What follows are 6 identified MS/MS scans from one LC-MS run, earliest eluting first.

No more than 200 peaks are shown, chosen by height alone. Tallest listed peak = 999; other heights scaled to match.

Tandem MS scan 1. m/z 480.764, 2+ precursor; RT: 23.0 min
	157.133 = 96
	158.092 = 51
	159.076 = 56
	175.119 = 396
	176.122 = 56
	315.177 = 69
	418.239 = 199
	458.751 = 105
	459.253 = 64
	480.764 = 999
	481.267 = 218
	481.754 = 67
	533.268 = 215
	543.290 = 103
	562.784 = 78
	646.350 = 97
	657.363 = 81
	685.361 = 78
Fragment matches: 175.119 y1 | 418.239 y4 | 533.268 y5 | 646.350 y6 | 159.076 b2 | 315.177 b3 | 543.290 b5 | 685.361 b7 | 158.092 y1-NH3 | 657.363 a7 | 480.764 prec 2+ | 176.122 y1 isotope | 481.267 prec 2+ isotope
Sequence: TGRIDAATR (0.99)

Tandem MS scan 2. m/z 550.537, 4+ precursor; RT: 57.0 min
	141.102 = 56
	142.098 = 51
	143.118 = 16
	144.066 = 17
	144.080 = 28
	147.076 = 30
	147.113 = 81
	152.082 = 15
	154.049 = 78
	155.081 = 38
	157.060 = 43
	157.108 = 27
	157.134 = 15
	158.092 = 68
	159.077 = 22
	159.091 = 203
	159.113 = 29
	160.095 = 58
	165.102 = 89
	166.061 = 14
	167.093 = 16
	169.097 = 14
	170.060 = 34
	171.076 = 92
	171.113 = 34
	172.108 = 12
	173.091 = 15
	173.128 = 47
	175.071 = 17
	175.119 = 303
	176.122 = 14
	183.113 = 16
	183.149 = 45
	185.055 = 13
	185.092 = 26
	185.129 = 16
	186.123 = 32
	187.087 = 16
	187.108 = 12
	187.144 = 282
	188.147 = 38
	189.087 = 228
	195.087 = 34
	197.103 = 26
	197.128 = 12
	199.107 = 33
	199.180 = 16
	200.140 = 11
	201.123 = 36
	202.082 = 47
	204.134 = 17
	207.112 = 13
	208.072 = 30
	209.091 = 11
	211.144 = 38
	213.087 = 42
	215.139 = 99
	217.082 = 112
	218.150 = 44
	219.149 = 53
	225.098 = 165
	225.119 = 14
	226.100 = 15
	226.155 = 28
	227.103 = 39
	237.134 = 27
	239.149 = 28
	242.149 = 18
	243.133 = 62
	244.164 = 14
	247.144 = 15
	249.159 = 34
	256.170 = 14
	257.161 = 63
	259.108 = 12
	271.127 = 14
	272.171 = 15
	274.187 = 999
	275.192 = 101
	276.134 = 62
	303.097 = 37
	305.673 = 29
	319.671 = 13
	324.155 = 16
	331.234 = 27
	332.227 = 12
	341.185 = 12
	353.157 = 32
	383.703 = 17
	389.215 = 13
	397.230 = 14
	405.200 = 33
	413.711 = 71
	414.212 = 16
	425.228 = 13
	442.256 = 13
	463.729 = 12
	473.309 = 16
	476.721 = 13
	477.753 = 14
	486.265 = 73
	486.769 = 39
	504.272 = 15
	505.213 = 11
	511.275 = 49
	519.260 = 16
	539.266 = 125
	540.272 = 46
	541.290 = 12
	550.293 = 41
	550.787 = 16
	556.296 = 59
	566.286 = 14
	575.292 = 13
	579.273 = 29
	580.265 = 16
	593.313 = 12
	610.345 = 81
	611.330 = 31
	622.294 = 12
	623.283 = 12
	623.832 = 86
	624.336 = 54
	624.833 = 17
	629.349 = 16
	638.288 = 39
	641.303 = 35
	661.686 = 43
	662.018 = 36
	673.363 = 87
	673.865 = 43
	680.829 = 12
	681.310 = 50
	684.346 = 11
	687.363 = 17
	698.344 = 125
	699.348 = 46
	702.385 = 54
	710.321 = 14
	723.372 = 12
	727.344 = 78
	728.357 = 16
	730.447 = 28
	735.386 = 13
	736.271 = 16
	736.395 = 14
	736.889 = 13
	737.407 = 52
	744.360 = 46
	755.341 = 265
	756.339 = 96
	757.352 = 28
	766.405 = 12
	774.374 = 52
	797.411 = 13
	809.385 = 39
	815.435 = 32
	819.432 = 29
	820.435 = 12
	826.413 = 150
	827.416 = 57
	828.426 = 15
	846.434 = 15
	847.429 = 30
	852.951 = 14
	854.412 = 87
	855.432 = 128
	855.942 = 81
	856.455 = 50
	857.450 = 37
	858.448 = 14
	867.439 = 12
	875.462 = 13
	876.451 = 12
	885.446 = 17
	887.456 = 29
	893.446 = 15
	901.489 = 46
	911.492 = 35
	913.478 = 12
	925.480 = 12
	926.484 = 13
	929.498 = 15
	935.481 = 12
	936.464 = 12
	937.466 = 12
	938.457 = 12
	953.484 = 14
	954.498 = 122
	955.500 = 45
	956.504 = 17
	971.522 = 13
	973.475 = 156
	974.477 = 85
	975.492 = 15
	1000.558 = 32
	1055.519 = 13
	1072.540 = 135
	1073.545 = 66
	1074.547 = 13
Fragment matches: 175.119 y1 | 274.187 y2 | 389.215 y3 | 971.522 y8 | 486.265 y8 2+ | 623.832 y10 2+ | 673.363 y11 2+ | 661.686 y17 3+ | 217.082 b2 | 641.303 b6 | 755.341 b7 | 854.412 b8 | 953.484 b9 | 157.108 y1-H2O | 158.092 y1-NH3 | 257.161 y2-NH3 | 744.360 y6-NH3 | 856.455 y7-H2O | 954.498 y8-NH3 | 477.753 y8-NH3 2+ | 541.290 y9-H2O 2+ | 623.283 b6-H2O | 189.087 a2 | 727.344 a7 | 826.413 a8 | 925.480 a9 | 425.228 int. GPRN | 698.344 int. PLSRED | 176.122 y1 isotope | 275.192 y2 isotope | 486.769 y8 2+ isotope | 624.336 y10 2+ isotope | 624.833 y10 2+ 2nd isotope | 662.018 y17 3+ isotope | 673.865 y11 2+ isotope | 699.348 int. PLSRED isotope | 756.339 b7 isotope | 827.416 a8 isotope | 828.426 a8 2nd isotope | 926.484 a9 isotope | 955.500 y8-NH3 isotope | 956.504 y8-NH3 2nd isotope
Sequence: SEGPRNNVVFQPLSREDVR (0.90)

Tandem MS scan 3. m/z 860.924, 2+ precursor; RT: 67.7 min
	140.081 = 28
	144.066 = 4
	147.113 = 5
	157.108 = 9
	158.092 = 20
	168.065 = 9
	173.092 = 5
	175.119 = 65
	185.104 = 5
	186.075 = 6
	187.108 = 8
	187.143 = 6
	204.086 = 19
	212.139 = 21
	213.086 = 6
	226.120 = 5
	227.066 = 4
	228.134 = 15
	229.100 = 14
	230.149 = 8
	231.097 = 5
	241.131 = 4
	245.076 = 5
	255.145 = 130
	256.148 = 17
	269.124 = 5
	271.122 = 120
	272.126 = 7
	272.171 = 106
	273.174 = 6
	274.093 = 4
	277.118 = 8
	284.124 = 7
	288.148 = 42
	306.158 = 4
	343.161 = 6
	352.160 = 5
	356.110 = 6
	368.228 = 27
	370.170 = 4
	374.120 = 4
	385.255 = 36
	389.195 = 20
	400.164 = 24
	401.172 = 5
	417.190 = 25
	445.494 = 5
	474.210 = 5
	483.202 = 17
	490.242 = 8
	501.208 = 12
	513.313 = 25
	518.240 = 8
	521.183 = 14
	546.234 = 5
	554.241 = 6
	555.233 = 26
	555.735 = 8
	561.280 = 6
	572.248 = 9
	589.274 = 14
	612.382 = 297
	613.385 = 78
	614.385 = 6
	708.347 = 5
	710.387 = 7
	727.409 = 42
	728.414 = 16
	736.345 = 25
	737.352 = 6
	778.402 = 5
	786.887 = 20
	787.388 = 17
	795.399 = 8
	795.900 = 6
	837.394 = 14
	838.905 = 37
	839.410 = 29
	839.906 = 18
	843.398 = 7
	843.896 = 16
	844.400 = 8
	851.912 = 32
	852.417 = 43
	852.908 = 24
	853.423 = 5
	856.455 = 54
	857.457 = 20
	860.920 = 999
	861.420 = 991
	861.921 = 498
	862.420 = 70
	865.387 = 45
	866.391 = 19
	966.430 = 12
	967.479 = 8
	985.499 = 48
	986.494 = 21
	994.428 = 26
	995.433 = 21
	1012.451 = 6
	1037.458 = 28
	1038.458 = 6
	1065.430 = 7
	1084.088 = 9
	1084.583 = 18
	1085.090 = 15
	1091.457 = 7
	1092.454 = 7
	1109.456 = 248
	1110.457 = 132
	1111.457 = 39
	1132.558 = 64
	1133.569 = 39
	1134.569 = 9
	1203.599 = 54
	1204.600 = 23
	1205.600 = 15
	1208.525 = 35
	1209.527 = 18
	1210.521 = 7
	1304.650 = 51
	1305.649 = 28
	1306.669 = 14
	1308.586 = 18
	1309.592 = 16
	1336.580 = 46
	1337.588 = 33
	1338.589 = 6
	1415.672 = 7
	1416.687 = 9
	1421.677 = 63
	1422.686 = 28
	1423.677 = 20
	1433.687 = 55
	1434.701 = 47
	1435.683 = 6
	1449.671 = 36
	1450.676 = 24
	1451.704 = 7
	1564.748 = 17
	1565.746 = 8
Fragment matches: 175.119 y1 | 272.171 y2 | 385.255 y3 | 513.313 y4 | 612.382 y5 | 727.409 y6 | 856.455 y7 | 985.499 y8 | 1132.558 y9 | 1203.599 y10 | 1304.650 y11 | 1433.687 y12 | 795.399 y13 2+ | 288.148 b2 | 417.190 b3 | 518.240 b4 | 589.274 b5 | 736.345 b6 | 865.387 b7 | 994.428 b8 | 1109.456 b9 | 555.233 b9 2+ | 1208.525 b10 | 1336.580 b11 | 1449.671 b12 | 157.108 y1-H2O | 158.092 y1-NH3 | 255.145 y2-NH3 | 368.228 y3-NH3 | 710.387 y6-NH3 | 967.479 y8-H2O | 1415.672 y12-H2O | 708.347 y12-H2O 2+ | 786.887 y13-NH3 2+ | 271.122 b2-NH3 | 400.164 b3-NH3 | 501.208 b4-NH3 | 572.248 b5-NH3 | 389.195 a3 | 490.242 a4 | 561.280 a5 | 837.394 a7 | 966.430 a8 | 1308.586 a11 | 1421.677 a12 | 851.912 prec-H2O 2+ | 860.920 prec 2+ | 173.092 int. TA | 213.086 int. ET-H2O | 227.066 int. ED-H2O | 228.134 int. VQ | 231.097 int. ET | 245.076 int. ED | 277.118 int. FE | 343.161 int. DVQ | 356.110 int. EED-H2O | 374.120 int. EED | 256.148 y2-NH3 isotope | 272.126 b2-NH3 isotope | 273.174 y2 isotope | 555.735 b9 2+ isotope | 613.385 y5 isotope | 614.385 y5 2nd isotope | 728.414 y6 isotope | 737.352 b6 isotope | 787.388 y13-NH3 2+ isotope | 795.900 y13 2+ isotope | 852.417 prec-H2O 2+ isotope | 857.457 y7 isotope | 861.420 prec 2+ isotope | 861.921 prec 2+ 2nd isotope | 862.420 prec 2+ 3rd isotope | 866.391 b7 isotope | 986.494 y8 isotope | 995.433 b8 isotope | 1110.457 b9 isotope | 1111.457 b9 2nd isotope | 1133.569 y9 isotope | 1134.569 y9 2nd isotope | 1204.600 y10 isotope | 1205.600 y10 2nd isotope | 1209.527 b10 isotope | 1210.521 b10 2nd isotope | 1305.649 y11 isotope | 1309.592 a11 isotope | 1337.588 b11 isotope | 1338.589 b11 2nd isotope | 1416.687 y12-H2O isotope | 1422.686 a12 isotope | 1423.677 a12 2nd isotope | 1434.701 y12 isotope | 1450.676 b12 isotope
Sequence: MRETAFEEDVQLPR (0.99)

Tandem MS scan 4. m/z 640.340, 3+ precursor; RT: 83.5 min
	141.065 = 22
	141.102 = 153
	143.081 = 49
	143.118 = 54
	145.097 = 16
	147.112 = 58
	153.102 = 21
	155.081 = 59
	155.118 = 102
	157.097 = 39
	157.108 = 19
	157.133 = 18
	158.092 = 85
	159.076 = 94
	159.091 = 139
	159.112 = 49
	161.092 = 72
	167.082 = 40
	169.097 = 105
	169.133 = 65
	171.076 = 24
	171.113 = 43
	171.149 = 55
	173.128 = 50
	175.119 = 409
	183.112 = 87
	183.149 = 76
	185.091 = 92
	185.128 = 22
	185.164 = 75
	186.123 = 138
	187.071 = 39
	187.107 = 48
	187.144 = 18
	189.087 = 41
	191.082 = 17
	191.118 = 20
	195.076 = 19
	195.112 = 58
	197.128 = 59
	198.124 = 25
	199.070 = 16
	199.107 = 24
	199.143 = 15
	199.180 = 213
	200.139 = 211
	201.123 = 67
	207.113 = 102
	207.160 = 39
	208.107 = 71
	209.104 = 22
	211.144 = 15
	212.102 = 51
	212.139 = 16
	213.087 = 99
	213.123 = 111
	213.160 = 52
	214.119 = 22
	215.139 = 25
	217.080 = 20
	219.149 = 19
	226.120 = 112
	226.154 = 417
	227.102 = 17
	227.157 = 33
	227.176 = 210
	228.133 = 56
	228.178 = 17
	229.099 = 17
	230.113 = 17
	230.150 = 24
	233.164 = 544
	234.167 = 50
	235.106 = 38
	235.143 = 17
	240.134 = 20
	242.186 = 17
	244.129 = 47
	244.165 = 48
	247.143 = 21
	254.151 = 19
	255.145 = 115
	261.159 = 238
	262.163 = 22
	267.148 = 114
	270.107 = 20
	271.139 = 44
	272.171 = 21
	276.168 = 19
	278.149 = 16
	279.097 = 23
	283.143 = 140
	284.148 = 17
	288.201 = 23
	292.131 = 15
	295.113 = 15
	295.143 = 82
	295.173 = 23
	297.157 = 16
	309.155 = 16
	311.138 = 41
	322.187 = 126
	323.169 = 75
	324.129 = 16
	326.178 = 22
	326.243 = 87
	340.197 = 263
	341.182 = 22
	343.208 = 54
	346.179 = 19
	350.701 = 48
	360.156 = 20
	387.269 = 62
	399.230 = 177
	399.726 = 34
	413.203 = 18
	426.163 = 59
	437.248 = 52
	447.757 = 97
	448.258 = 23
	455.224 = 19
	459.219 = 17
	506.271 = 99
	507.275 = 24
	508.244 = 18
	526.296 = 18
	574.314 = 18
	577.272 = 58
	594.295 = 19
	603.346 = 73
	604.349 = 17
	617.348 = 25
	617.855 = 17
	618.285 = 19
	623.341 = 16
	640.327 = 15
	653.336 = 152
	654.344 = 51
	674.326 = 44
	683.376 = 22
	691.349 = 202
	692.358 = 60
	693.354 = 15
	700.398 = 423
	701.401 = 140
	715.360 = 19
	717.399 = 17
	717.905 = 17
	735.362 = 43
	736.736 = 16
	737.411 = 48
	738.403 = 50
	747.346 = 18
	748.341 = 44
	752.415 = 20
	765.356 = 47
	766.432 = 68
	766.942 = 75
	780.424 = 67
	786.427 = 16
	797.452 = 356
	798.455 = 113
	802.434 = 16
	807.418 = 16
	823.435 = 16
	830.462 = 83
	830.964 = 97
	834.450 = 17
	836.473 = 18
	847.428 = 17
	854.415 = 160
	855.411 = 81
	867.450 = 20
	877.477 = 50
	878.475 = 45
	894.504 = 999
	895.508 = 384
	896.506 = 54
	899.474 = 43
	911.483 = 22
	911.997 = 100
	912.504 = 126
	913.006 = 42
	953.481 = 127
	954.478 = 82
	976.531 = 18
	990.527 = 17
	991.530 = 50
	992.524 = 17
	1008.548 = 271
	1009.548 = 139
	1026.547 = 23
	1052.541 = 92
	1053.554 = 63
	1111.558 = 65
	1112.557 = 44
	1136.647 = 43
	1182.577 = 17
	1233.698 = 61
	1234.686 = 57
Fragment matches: 175.119 y1 | 288.201 y2 | 387.269 y3 | 603.346 y5 | 700.398 y6 | 350.701 y6 2+ | 797.452 y7 | 399.230 y7 2+ | 894.504 y8 | 447.757 y8 2+ | 1008.548 y9 | 1136.647 y10 | 1233.698 y11 | 617.348 y11 2+ | 261.159 b2 | 157.108 y1-H2O | 158.092 y1-NH3 | 683.376 y6-NH3 | 780.424 y7-NH3 | 877.477 y8-NH3 | 990.527 y9-H2O | 991.530 y9-NH3 | 765.356 b6-H2O | 233.164 a2 | 309.155 int. NPP | 340.197 int. PKN | 341.182 int. DPK | 413.203 int. PSEV | 426.163 int. FYD | 437.248 int. PKNP | 455.224 int. DPKN | 623.341 int. PPSEVL | 234.167 a2 isotope | 262.163 b2 isotope | 448.258 y8 2+ isotope | 604.349 y5 isotope | 617.855 y11 2+ isotope | 701.401 y6 isotope | 798.455 y7 isotope | 878.475 y8-NH3 isotope | 895.508 y8 isotope | 896.506 y8 2nd isotope | 1009.548 y9 isotope
Sequence: IFFYDPKNPPPSEVLR (0.99)

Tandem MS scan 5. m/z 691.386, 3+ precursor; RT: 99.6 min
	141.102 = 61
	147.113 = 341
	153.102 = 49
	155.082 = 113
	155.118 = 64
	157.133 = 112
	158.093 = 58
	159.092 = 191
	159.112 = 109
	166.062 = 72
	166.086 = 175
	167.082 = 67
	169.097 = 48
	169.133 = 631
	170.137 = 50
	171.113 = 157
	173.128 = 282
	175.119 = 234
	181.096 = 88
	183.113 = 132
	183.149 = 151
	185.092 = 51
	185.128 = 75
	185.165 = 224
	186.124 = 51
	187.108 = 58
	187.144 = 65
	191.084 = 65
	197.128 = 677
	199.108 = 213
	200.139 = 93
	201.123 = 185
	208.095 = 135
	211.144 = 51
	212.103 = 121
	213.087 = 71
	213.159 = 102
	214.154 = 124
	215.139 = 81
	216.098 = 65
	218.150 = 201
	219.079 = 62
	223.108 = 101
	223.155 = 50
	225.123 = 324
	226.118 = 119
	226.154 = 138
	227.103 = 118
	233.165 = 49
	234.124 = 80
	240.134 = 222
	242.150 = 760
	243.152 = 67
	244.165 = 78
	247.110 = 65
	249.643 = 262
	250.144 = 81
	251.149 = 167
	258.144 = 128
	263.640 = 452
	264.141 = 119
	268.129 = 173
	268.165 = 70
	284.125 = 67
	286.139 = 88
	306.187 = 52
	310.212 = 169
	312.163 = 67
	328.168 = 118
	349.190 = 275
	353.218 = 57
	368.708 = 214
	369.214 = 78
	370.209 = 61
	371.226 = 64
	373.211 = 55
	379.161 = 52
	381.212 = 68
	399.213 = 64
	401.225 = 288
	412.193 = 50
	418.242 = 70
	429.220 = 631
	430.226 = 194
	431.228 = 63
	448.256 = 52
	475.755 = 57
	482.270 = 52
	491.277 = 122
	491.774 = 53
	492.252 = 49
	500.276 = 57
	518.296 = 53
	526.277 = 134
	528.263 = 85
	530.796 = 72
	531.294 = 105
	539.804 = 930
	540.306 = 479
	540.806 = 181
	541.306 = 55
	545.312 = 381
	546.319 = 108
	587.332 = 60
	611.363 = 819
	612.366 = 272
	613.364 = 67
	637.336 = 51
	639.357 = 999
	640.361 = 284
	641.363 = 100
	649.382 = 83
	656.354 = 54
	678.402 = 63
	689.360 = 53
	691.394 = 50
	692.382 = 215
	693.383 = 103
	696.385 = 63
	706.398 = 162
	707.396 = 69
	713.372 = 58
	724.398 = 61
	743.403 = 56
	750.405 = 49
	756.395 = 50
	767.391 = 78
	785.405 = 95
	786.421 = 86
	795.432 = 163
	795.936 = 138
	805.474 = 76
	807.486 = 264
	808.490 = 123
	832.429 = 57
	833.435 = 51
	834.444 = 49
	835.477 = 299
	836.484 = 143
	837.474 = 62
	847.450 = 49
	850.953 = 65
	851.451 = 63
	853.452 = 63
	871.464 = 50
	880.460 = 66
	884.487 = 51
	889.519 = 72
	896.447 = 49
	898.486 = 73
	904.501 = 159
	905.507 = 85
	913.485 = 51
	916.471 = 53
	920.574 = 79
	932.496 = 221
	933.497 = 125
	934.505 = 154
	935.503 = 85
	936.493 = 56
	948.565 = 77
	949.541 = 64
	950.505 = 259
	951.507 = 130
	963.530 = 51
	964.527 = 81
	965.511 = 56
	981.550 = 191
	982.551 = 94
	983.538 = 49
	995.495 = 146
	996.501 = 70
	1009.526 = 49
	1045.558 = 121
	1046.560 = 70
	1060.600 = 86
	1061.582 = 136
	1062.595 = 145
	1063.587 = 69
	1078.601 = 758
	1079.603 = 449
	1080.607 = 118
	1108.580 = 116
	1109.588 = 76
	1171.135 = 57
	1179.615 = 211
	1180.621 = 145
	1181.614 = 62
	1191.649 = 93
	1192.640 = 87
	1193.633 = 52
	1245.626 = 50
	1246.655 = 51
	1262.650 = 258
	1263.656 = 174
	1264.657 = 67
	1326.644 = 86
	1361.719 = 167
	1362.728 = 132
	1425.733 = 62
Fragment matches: 147.113 y1 | 218.150 y2 | 349.190 y3 | 448.256 y4 | 545.312 y5 | 934.505 y8 | 1062.595 y9 | 1191.649 y10 | 696.385 y12 2+ | 795.432 y14 2+ | 242.150 b2 | 963.530 b17 2+ | 200.139 y2-H2O | 201.123 y2-NH3 | 786.421 y14-H2O 2+ | 850.953 y15-NH3 2+ | 225.123 b2-NH3 | 214.154 a2 | 243.152 b2 isotope | 546.319 y5 isotope | 795.936 y14 2+ isotope | 851.451 y15-NH3 2+ isotope | 935.503 y8 isotope
Sequence: IQLQPTSIEKEIFPVMAK (0.99)

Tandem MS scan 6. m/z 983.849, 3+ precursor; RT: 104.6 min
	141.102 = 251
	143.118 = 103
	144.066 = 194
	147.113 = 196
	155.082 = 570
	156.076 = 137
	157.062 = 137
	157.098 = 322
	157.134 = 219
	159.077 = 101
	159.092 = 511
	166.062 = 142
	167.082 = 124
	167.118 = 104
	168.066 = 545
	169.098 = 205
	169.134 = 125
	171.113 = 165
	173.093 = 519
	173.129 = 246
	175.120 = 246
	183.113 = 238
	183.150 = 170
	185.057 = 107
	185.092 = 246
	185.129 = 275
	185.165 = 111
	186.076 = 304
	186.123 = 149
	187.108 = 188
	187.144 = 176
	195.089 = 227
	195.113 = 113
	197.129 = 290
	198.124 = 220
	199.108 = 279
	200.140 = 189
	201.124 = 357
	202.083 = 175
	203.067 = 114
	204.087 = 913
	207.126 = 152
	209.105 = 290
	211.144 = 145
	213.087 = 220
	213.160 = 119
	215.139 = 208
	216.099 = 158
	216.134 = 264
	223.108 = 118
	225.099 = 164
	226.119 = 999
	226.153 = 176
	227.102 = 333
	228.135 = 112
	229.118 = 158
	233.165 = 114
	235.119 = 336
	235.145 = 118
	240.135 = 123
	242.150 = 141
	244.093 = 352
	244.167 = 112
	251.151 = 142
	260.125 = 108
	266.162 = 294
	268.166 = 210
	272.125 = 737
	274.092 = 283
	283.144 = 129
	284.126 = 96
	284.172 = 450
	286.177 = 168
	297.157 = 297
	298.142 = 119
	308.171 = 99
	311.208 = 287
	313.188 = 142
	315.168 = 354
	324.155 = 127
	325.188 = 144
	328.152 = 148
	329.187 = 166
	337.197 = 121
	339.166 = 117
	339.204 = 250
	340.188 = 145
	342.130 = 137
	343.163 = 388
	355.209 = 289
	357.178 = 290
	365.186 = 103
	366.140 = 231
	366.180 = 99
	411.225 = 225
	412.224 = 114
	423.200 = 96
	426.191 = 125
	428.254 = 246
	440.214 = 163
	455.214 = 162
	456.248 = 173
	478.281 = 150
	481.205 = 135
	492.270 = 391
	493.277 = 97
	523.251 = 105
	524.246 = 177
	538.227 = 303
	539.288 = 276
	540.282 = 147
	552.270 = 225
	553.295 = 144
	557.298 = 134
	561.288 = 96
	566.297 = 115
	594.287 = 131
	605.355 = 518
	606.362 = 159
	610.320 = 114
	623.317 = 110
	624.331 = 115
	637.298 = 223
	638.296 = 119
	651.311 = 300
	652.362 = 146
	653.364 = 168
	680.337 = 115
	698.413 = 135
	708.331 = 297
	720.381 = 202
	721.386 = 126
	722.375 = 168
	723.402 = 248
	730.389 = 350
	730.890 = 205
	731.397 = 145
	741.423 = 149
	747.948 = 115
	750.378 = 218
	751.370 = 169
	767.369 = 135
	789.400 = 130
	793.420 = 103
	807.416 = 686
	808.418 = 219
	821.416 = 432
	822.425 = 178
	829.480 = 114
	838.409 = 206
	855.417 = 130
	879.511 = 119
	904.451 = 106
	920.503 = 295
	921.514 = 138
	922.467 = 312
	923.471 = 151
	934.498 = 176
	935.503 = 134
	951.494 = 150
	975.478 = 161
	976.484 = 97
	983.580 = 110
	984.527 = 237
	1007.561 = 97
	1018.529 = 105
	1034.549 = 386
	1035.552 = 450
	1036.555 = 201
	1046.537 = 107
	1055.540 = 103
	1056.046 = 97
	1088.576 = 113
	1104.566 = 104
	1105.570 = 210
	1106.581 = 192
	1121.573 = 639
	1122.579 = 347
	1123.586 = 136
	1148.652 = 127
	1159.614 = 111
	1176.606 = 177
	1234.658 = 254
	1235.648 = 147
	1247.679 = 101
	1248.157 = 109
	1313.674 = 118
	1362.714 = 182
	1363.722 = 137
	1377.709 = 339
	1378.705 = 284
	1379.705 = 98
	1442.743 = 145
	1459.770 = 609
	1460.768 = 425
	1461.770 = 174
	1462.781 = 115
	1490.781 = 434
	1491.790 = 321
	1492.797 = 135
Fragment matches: 147.113 y1 | 284.172 y2 | 355.209 y3 | 492.270 y4 | 605.355 y5 | 720.381 y6 | 807.416 y7 | 920.503 y8 | 1121.573 y10 | 561.288 y10 2+ | 1234.658 y11 | 1362.714 y13 | 1459.770 y14 | 730.389 y14 2+ | 1055.540 y20 2+ | 157.098 b2 | 272.125 b3 | 343.163 b4 | 456.248 b5 | 557.298 b6 | 741.423 b8 | 1377.709 b14 | 1490.781 b15 | 266.162 y2-H2O | 337.197 y3-H2O | 789.400 y7-H2O | 1442.743 y14-NH3 | 1046.537 y20-H2O 2+ | 539.288 b6-H2O | 652.362 b7-H2O | 723.402 b8-H2O | 315.168 a4 | 428.254 a5 | 226.119 int. PGA | 228.135 int. AVG | 242.150 int. GAL | 244.093 int. GDA | 268.166 int. LPG | 286.177 int. ALT | 308.171 int. GHL | 339.204 int. LPGA | 357.178 int. GDAL | 366.180 int. HLD | 423.200 int. GHLD | 481.205 int. HLDD | 540.282 int. PGALSN | 493.277 y4 isotope | 606.362 y5 isotope | 721.386 y6 isotope | 730.890 y14 2+ isotope | 731.397 y14 2+ 2nd isotope | 808.418 y7 isotope | 921.514 y8 isotope | 1056.046 y20 2+ isotope | 1122.579 y10 isotope | 1123.586 y10 2nd isotope | 1363.722 y13 isotope | 1378.705 b14 isotope | 1379.705 b14 2nd isotope | 1460.768 y14 isotope | 1461.770 y14 2nd isotope | 1462.781 y14 3rd isotope | 1491.790 b15 isotope | 1492.797 b15 2nd isotope
Sequence: VGDALTLAVGHLDDLPGALSNLSDLHAHK (0.99)

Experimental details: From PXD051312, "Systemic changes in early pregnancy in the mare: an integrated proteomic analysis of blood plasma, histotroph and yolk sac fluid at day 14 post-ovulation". Taxonomy: Equus caballus. The study examines systemic proteome changes in early equine pregnancy by comparing blood plasma from pregnant and non-pregnant Thoroughbred mares at day 14 after ovulation. Plasma results were aligned with proteomes of uterine fluid (histotroph) and conceptus yolk sac fluid from 14-day pregnant mares. The protease here was trypsin. Fragmentation technique: HCD.